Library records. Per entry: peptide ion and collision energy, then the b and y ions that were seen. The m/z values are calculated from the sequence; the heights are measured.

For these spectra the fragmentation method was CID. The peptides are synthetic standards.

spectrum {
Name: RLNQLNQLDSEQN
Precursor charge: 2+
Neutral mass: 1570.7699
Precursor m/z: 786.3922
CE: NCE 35
m/z (Th), height, Annotation
261.119, 0.105, y2+
270.192, 0.026, b2+
384.235, 0.065, b3+
390.162, 0.025, y3+
434.243, 0.005, b7++
477.194, 0.133, y4+
490.785, 0.022, b8++
512.294, 0.129, b4+
548.299, 0.043, b9++
592.221, 0.310, y5+
625.378, 0.571, b5+
656.336, 0.267, b11++
705.305, 0.267, y6+
720.365, 1.000, b12++
739.421, 0.335, b6+
833.364, 0.163, y7+
867.480, 0.509, b7+
947.406, 0.300, y8+
980.564, 0.808, b8+
1060.491, 0.081, y9+
1095.591, 0.629, b9+
1182.623, 0.234, b10+
1188.549, 0.059, y10+
1302.592, 0.035, y11+
1311.665, 0.458, b11+
1439.724, 0.011, b12+
}

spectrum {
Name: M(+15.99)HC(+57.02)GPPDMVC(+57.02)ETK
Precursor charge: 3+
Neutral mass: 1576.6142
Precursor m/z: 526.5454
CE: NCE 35
m/z (Th), height, Annotation
189.105, 0.003, y3++
223.070, 0.005, b3++
248.160, 0.096, y2+
251.580, 0.016, b4++
269.121, 0.035, y4++
285.102, 0.036, b2+
300.107, 0.289, b5++
318.655, 0.085, y5++
348.633, 0.226, b6++
377.203, 0.055, y3+
384.175, 0.234, y6++
406.147, 0.537, b7++
441.688, 0.069, y7++
445.132, 0.041, b3+
471.667, 0.660, b8++
490.215, 0.298, y8++
502.154, 0.275, b4+
521.201, 0.010, b9++
537.234, 1.000, y4+
538.741, 0.337, y9++
567.252, 0.047, y10++
599.206, 0.152, b5+
601.216, 0.094, b10++
636.302, 0.532, y5+
647.267, 0.111, y11++
665.738, 0.126, b11++
696.259, 0.033, b6+
715.797, 0.022, y12++
716.262, 0.193, b12++
767.343, 0.341, y6+
811.286, 0.204, b7+
882.370, 0.184, y7+
942.327, 0.118, b8+
979.422, 0.225, y8+
1041.395, 0.018, b9+
1076.475, 0.001, y9+
}

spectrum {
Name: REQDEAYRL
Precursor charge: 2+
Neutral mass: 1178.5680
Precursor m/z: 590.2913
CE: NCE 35
m/z (Th), height, Annotation
265.122, 0.001, b4++
286.151, 0.041, b2+
288.203, 0.016, y2+
326.177, 0.001, y5++
329.643, 0.001, b5++
365.162, 0.002, b6++
414.210, 0.032, b3+
446.693, 0.004, b7++
447.719, 0.001, y7++
451.266, 0.024, y3+
512.241, 0.106, y8++
522.303, 0.240, y4+
524.744, 0.242, b8++
529.237, 1.000, b4+
651.346, 0.830, y5+
658.279, 0.233, b5+
729.316, 0.191, b6+
766.373, 0.035, y6+
892.380, 0.157, b7+
894.432, 0.056, y7+
1023.474, 0.061, y8+
1048.481, 0.001, b8+
}

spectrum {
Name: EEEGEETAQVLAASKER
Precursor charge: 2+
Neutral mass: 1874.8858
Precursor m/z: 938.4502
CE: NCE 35
m/z (Th), height, Annotation
304.162, 0.026, y2+
388.135, 0.027, b3+
432.257, 0.083, y3+
445.157, 0.045, b4+
501.291, 0.023, y9++
519.289, 0.314, y4+
536.809, 0.023, y10++
574.199, 0.048, b5+
587.333, 0.057, y11++
590.326, 0.430, y5+
651.854, 0.134, y12++
661.363, 0.874, y6+
703.242, 0.031, b6+
716.376, 0.035, y13++
744.886, 0.452, y14++
774.447, 1.000, y7+
804.289, 0.047, b7+
809.408, 0.501, y15++
851.394, 0.018, b16++
873.515, 0.634, y8+
873.929, 0.634, y16++
875.326, 0.078, b8+
1001.574, 0.510, y9+
1003.385, 0.073, b9+
1072.611, 0.468, y10+
1102.453, 0.163, b10+
1173.659, 0.479, y11+
1215.538, 0.080, b11+
1286.575, 0.064, b12+
1302.701, 0.333, y12+
1357.612, 0.045, b13+
1431.744, 0.025, y13+
1444.644, 0.004, b14+
1488.765, 0.073, y14+
1572.739, 0.025, b15+
1617.808, 0.022, y15+
1701.781, 0.063, b16+
}

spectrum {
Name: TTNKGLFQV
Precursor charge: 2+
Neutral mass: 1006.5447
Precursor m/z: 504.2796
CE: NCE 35
m/z (Th), height, Annotation
203.103, 0.112, b2+
223.124, 0.001, b4++
246.145, 0.132, y2+
308.177, 0.001, b6++
317.146, 0.010, b3+
346.211, 0.001, y6++
381.711, 0.047, b7++
393.213, 0.181, y3+
403.232, 0.012, y7++
445.241, 0.162, b4+
445.740, 1.000, b8++
453.756, 0.052, y8++
563.319, 0.057, y5+
615.346, 0.259, b6+
691.414, 0.039, y6+
762.414, 0.308, b7+
805.457, 0.259, y7+
890.473, 0.098, b8+
906.504, 0.005, y8+
}

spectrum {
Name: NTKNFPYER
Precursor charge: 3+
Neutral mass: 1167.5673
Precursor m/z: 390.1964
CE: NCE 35
m/z (Th), height, Annotation
152.584, 0.002, y2++
172.600, 0.002, b3++
175.119, 0.038, y1+
216.098, 0.064, b2+
229.622, 0.002, b4++
234.116, 0.007, y3++
282.642, 1.000, y4++
303.156, 0.101, b5++
304.162, 0.141, y2+
344.193, 0.073, b3+
351.682, 0.167, b6++
356.177, 0.075, y5++
413.198, 0.020, y6++
433.214, 0.036, b7++
458.236, 0.053, b4+
467.225, 0.479, y3+
477.246, 0.338, y7++
527.769, 0.113, y8++
564.278, 0.468, y4+
605.304, 0.226, b5+
702.357, 0.001, b6+
711.346, 0.008, y5+
825.389, 0.004, y6+
953.484, 0.001, y7+
}